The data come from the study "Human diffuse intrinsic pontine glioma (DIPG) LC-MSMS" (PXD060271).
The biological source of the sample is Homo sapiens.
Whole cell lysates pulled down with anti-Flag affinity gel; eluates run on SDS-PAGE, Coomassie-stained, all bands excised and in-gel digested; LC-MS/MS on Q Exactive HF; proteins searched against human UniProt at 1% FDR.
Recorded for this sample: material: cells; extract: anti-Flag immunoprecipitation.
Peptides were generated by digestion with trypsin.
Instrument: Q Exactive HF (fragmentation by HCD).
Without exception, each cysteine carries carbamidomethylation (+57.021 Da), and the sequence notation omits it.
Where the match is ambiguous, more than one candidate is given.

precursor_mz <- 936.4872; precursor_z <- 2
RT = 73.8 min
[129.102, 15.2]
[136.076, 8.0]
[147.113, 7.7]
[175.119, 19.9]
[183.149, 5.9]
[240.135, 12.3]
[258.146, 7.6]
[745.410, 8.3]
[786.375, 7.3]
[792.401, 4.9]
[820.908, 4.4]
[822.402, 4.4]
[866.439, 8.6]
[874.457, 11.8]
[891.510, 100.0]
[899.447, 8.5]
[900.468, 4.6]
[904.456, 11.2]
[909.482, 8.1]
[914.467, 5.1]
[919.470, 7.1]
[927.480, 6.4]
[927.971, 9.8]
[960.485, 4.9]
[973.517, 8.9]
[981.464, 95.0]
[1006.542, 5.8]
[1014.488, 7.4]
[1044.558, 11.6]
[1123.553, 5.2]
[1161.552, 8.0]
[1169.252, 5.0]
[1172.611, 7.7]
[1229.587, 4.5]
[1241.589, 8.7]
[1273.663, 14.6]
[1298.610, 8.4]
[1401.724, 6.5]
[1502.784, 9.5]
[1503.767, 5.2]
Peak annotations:
175.119	y(1) +R
891.510	y(7)
1006.542	y(8) +D
1503.767	y(12)
866.439	b(8)
981.464	b(9) +D
1241.589	b(11) +PY
792.401	y(13)-17^2+
820.908	y(14)-17^2+
927.480	p-18^2+
927.971	p-17^2+
136.076	immonium Y
Assignment: ITGPPERDDPYPVLFR
How sure: 90%
Mods: none | Formula: C86H130N22O25 | Precursor error: +1.1 ppm | Bonds covered: 5 of 15 | Protein's organism: Homo sapiens | Neutral mass: 1870.960 Da